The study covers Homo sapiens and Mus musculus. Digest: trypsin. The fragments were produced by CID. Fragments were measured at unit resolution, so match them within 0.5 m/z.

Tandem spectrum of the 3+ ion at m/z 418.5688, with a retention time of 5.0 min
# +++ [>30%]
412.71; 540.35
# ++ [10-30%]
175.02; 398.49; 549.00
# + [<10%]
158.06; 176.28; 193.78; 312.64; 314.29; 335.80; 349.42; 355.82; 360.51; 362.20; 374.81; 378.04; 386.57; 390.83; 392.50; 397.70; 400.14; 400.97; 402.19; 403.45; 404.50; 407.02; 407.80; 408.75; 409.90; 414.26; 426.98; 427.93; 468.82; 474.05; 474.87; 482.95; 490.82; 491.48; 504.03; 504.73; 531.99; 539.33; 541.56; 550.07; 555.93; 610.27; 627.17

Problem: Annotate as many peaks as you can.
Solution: y1 (175.02); precursor-H2O 3+ (412.71); b5 2+ (414.26); b6 2+ (482.95); b7 2+ (540.35)

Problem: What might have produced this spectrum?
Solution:
1. (+229.16)-RLQAEHDR (confidence 99%)

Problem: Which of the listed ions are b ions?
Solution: b5, b6 and b7.

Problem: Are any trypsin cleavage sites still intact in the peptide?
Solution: 1, on the C-terminal side of R1.